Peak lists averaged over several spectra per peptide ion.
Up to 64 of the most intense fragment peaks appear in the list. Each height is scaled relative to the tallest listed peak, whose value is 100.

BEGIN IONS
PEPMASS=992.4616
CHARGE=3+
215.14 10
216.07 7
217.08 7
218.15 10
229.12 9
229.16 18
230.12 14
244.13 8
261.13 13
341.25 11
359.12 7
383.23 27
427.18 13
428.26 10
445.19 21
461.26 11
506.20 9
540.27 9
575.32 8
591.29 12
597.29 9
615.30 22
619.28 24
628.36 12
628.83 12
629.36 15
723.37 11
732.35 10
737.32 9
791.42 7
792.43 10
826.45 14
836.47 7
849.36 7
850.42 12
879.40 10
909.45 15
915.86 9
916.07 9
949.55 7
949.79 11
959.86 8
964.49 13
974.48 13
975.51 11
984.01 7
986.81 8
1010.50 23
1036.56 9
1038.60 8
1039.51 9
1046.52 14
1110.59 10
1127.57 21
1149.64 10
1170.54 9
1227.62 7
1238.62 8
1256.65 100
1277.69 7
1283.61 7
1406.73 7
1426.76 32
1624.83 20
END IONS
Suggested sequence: IC[+305.0682]SIPHPSYHEEQLAEYIVGWAK
Estimated probability: 0.90
Mods: glutathionylation on C2
Calculated mass: 2974.3630 Da
Cleavages seen: 10 of 22
Fragment ions:
  218.15 y(2)
  461.26 y(4)
  575.32 y(10)^2
  836.47 y(7)
  909.45 y(15)-18^2
  1010.50 y(17)^2
  1036.56 y(9)
  1127.57 y(19)^2
  1149.64 y(10)
  1227.62 y(21)^2
  1277.69 y(11)
  1406.73 y(12)

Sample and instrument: The sample originates from Escherichia coli. Which fragmentation method? HCD.